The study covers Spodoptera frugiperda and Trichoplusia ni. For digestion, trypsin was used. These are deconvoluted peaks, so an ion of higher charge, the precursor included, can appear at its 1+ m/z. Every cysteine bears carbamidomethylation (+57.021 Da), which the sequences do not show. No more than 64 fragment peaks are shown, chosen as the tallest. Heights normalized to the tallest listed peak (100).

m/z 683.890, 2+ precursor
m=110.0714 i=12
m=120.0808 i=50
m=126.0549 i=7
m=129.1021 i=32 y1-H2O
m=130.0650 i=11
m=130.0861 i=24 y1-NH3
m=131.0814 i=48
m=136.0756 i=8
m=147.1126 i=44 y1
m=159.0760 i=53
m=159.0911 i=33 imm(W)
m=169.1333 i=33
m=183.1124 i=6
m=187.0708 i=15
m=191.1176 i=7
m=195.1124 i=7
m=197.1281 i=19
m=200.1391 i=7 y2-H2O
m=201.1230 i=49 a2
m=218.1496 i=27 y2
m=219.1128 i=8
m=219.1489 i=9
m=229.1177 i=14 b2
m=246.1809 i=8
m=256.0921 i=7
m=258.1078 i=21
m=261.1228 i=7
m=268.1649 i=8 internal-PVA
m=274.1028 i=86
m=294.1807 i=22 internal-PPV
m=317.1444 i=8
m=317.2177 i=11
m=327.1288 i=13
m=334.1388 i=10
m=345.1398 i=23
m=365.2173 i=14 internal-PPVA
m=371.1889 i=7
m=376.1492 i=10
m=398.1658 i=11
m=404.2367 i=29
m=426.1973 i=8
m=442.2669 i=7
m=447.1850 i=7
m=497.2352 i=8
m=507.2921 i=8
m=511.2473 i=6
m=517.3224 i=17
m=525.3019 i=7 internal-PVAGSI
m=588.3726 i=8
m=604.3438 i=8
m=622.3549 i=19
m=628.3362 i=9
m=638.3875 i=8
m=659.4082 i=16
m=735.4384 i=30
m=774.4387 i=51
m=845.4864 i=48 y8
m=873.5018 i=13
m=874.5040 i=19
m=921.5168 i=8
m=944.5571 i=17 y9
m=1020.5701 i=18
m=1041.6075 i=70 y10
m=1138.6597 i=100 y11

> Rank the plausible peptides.
DLPPVAGSIIWAK
Certainty: confident
Also possible: none in contention

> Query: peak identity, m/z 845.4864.
For m/z 845.4864, the assignment is y8: the last 8 residues (AGSIIWAK), charge 1+.

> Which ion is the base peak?
The signal at m/z 1138.6597 corresponds to y11, namely the last 11 residues (PPVAGSIIWAK), charge 1+.

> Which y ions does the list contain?
y1, y2, y8, y9, y10 and y11.